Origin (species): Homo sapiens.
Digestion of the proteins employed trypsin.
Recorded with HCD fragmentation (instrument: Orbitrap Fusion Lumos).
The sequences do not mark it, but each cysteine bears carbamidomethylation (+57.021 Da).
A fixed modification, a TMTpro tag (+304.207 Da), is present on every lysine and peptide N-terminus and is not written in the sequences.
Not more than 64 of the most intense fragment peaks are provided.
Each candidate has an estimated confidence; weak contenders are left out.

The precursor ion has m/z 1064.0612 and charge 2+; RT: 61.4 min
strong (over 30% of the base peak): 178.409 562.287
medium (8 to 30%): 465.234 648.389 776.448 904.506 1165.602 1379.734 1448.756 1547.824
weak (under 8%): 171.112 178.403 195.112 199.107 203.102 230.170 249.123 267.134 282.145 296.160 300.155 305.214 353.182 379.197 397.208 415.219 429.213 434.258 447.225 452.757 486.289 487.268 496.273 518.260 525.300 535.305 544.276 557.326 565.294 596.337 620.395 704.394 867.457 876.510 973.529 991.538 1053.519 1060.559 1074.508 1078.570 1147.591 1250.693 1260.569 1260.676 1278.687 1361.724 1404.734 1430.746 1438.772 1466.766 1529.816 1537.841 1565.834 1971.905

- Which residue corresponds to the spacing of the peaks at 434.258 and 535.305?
  The residue matching the gap of 101.047 is threonine (T), residue mass 101.048.

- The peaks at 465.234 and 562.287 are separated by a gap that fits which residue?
  The spacing of 97.053 matches proline (P), whose residue mass is 97.053.

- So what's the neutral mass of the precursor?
  The value is 2126.108 Da, the product of (m/z − 1.00728) and 2.

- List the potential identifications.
  ETIQQSSSLTSVPPTTF
Confidence: high, 99%
Other candidates: none

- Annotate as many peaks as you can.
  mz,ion
171.112,internal-PT-CO
195.112,internal-PP
199.107,internal-PT
203.102,internal-TT
249.123,y2-H2O
267.134,y2
282.145,internal-PTT-H2O
296.160,internal-PPT
300.155,internal-PTT
305.214,cleaved tag
397.208,internal-PPTT
434.258,b1
447.225,y4-H2O
465.234,y4
535.305,b2
544.276,y5-H2O
562.287,y5
620.395,a3
648.389,b3
776.448,b4
876.510,a5
904.506,b5
973.529,b6-H2O
991.538,b6
1060.559,b7-H2O
1078.570,b7
1147.591,b8-H2O
1165.602,b8
1250.693,a9
1260.676,b9-H2O
1278.687,b9
1361.724,b10-H2O
1379.734,b10
1438.772,a11
1448.756,b11-H2O
1466.766,b11
1537.841,a12
1547.824,b12-H2O
1565.834,b12

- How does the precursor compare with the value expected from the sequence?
  m/z calculated: 1064.0607. Resulting error: +0.5 ppm.

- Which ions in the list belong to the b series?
  b1, b2, b3, b4, b5, b6, b7, b8, b9, b10, b11 and b12.

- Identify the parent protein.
  Protein PRRC2C (PRRC2C, Q9Y520), residues 2228 to 2244.

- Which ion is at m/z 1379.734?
  The identity of the m/z 1379.734 peak is b10: the first 10 residues (ETIQQSSSLT), charge 1+.